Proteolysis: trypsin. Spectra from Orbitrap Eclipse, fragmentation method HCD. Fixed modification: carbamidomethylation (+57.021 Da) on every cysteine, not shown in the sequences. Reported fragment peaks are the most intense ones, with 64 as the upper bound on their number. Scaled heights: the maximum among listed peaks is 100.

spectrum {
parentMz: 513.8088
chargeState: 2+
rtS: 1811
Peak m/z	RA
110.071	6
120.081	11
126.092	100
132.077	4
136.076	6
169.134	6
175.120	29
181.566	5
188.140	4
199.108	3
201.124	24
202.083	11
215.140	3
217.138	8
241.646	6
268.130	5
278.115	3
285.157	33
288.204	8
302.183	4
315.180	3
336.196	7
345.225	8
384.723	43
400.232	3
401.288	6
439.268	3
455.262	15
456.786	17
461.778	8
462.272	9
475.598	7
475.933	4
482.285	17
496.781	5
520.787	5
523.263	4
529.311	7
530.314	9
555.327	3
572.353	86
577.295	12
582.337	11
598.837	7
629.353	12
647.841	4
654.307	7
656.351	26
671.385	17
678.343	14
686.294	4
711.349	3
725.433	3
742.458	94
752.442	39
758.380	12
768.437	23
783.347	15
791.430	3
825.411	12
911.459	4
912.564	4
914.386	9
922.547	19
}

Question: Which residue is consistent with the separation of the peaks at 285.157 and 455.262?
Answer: That is a gap of 170.105, so it matches lysine (K) with acetylation (residue mass 170.106).

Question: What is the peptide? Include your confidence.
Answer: NK[+42.0106]K[+42.0106]GNLIR
Posterior probability: 0.90

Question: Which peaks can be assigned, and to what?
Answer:
ion	m/z
K(ac)-NH3 immonium	126.092
y1	175.120
b2-NH3	268.130
b2	285.157
y2	288.204
y3	401.288
b3	455.262
y7^2	456.786
y5-NH3	555.327
y5	572.353
y6-NH3	725.433
y6	742.458
y7	912.564

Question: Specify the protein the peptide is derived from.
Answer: Nucleolar GTP-binding protein 2 (NOG2, P53742), residues 50 to 57.

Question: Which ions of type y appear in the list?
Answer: y1, y2, y3, y5, y6 and y7.

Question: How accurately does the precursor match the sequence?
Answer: theoretical_mz=513.8064; error=+4.7 ppm.

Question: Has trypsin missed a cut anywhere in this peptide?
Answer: No site was missed.